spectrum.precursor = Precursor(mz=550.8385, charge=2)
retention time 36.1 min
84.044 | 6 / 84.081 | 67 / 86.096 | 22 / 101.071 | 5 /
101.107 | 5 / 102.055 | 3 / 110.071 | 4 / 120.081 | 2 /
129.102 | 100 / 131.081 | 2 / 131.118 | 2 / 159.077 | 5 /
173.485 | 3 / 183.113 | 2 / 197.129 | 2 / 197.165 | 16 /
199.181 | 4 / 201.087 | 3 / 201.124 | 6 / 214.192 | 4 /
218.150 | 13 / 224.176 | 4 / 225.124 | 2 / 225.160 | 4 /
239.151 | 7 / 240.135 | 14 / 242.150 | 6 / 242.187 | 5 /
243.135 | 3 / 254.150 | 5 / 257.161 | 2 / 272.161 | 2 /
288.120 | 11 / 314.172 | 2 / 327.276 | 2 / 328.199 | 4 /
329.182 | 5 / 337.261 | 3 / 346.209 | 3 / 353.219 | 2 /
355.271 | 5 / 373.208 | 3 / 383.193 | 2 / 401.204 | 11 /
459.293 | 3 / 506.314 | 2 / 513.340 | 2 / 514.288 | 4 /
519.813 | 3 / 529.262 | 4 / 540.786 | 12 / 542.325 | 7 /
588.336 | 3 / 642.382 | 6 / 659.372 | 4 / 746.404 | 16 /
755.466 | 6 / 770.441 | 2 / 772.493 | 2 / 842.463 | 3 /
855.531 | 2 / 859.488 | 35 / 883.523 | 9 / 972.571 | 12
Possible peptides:
  KIISAELQKA (prob. 99%)
Mods: none | Monoisotopic mass: 1099.6601 Da | Bond coverage: 9 of 9
Marked peaks:
ion	m/z
imm. K-NH3	84.08
y8	859.49
imm. L/I	86.10
y7	746.40
y2	218.15
y9	972.57
internal-ISAE	401.20
internal-SAE	288.12
b8	883.52
precursor-NH3++	542.33
b7	755.47
imm. E-H2O	84.04
b6	642.38
y2-NH3	201.12
y3-NH3	329.18
a1	101.11
imm. Q	101.07
b3	355.27
internal-ISA-H2O	254.15
b2	242.19
a2	214.19
b2-NH3	225.16
y3-H2O	328.20
b2-H2O	224.18
y6	659.37
y3	346.21
b3-H2O	337.26
y4	459.29
imm. E	102.06
y8-NH3	842.46
y5	588.34
b5	513.34
a3	327.28
internal-AEL	314.17
b9++	506.31
internal-ISA	272.16
a8	855.53

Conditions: The sample was sourced from Homo sapiens. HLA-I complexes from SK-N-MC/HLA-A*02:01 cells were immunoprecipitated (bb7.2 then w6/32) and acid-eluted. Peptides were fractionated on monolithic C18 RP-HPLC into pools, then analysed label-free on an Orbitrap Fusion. Protease digestion: not performed. Spectra were recorded on Orbitrap Fusion using HCD fragmentation.